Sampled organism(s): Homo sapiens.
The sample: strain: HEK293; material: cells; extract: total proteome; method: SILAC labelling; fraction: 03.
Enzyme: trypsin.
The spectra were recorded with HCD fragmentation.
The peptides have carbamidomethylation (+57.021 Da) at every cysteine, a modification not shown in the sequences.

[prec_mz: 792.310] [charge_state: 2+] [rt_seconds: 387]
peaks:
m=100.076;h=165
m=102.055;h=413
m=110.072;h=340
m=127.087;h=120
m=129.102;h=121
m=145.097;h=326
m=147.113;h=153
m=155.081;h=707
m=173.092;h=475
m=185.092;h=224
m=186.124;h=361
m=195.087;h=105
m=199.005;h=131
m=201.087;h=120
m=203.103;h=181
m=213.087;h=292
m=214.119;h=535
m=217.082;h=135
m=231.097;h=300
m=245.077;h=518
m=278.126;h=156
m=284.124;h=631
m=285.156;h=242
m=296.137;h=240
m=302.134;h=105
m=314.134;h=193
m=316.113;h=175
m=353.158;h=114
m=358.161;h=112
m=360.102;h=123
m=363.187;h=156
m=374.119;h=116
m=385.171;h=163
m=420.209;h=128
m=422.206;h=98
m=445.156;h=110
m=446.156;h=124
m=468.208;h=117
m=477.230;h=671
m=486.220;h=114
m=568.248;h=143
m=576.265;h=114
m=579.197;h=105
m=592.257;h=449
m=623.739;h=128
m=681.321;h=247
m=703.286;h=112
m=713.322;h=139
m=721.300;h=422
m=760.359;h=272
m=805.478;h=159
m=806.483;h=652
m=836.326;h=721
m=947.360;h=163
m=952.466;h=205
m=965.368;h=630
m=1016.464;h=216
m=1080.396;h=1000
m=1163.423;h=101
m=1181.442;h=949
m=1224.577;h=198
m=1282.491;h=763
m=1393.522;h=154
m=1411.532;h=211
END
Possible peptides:
  ATETTDEDEDGGSEK, probability 0.99
Mods: none | Formula: C60H94N16O34 | Neutral mass: 1582.605 Da | Order not fixed by the main ion series: A1-T2, S13-E14
Assigned peaks: y1 at 147.113 | y3 at 363.187 | y4 at 420.209 | y5 at 477.230 | y6 at 592.257 | y7 at 721.300 | y8 at 836.326 | y9 at 965.368 | y10 at 1080.396 | y11 at 1181.442 | y12 at 1282.491 | y13 at 1411.532 | b2 at 173.092 | b3 at 302.134 | y1-H2O at 129.102 | y7-H2O at 703.286 | y9-H2O at 947.360 | y11-H2O at 1163.423 | y13-H2O at 1393.522 | b2-H2O at 155.081 | b3-H2O at 284.124 | b4-H2O at 385.171 | b5-H2O at 486.220 | a2 at 145.097 | internal-TT-H2O at 185.092 | internal-TT at 203.103 | internal-TE-H2O at 213.087 | internal-TD at 217.082 | internal-TE at 231.097 | internal-DE at 245.077 | internal-DED at 360.102 | internal-EDE at 374.119 | imm(E) at 102.055